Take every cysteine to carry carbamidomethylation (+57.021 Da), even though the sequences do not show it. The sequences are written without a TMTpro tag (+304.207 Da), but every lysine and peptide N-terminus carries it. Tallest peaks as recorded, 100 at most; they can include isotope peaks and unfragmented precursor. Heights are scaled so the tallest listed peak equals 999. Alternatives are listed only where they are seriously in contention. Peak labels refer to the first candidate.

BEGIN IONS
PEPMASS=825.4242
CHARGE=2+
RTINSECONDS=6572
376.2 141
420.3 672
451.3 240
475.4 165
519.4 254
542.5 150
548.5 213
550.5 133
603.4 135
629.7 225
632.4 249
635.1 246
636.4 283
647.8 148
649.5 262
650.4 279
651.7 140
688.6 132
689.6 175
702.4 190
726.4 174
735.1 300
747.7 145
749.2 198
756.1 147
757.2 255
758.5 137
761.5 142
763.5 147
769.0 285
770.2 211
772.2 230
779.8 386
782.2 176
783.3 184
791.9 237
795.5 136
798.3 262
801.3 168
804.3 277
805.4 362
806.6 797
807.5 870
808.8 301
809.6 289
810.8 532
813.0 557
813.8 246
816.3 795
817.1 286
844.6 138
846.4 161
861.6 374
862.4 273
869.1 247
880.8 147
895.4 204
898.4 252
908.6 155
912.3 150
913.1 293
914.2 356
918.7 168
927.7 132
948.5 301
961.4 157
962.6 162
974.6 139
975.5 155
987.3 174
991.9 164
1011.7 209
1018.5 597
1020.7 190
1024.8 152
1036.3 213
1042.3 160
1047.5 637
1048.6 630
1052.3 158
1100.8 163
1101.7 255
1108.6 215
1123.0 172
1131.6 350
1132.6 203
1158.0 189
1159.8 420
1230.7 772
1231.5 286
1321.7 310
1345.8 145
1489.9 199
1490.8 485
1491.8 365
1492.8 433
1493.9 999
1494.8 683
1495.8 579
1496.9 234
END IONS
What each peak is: 542.5 y5, 702.4 y6 +C, 801.3 y7 +V, 961.4 y8 +C, 1018.5 y9 +G, 1131.6 y10 +L, 1230.7 y11 +V, 420.3 b1 +D, 519.4 b2 +V, 632.4 b3 +L, 689.6 b4 +G, 948.5 b6 +CV, 1108.6 b7 +C, 1321.7 b9 +VN, 816.3 parent-H2O^2+, 1132.6 y10 isotope, 1231.5 y11 isotope
Matches:
#1 DVLGCVCVNPGR (probable)
Mods: only the fixed ones
Elemental formula: C62[13C]7H117N19[15N]2O21S2
Monoisotopic mass: 1648.8350 Da
Source protein: DNA polymerase alpha subunit B (POLA2, Q14181)

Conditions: The sample was sourced from Homo sapiens. Experimental condition: strain: HEK293A; material: cells; extract: streptavidin pulldown of biotinylated proteins; multiplexed conditions: Galphaq(Q209L)-TurboID, Galphaq(wild type)-TurboID, TurboID-CaaX control. Protein digestion was performed with trypsin. Acquisition details: instrument Orbitrap Fusion, fragmentation CID. Fragments were measured at unit resolution, so match them within 0.5 m/z.